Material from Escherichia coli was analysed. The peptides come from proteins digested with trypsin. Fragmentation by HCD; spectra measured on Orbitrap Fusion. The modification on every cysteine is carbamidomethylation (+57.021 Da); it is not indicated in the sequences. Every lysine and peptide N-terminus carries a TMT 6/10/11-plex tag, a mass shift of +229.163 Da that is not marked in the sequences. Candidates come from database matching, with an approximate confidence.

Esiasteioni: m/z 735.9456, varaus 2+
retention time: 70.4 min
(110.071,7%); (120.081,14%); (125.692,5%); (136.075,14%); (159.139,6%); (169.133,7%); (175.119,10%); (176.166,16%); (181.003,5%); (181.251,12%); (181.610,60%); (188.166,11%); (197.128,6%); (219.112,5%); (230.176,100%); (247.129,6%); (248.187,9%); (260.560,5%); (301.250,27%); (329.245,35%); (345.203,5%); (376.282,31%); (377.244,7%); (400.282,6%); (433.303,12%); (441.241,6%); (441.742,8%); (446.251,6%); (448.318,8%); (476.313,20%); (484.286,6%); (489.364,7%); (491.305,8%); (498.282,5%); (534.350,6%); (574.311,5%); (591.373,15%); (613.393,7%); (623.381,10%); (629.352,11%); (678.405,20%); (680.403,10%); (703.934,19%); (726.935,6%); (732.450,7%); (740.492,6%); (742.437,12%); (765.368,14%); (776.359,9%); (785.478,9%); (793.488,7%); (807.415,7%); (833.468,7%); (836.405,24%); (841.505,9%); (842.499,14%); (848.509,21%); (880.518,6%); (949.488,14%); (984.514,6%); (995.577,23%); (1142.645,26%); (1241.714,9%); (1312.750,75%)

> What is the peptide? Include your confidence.
VFFGLSGTGK (almost certain)

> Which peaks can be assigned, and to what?
- immonium F, 120.08
- a1+, 301.25
- b1+, 329.25
- y1+, 376.28
- y2+, 433.30
- a2+, 448.32
- b2+, 476.31
- y3+, 534.35
- y4+, 591.37
- b3+, 623.38
- y5+, 678.41
- b4+, 680.40
- parent-H2O++, 726.94
- b5+, 793.49
- y7+, 848.51
- b6+, 880.52
- y8+, 995.58
- y9+, 1142.65

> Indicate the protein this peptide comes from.
Phosphoenolpyruvate carboxykinase (ATP) (pckA, Q8X733), residues 245 to 254.

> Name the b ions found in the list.
b1, b2, b3, b4, b5 and b6.

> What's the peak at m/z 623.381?
Peak m/z 623.381 -> b3+: the first 3 residues (VFF), charge 1+.

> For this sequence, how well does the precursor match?
Error in ppm: +8.1 (calculated m/z 735.9397).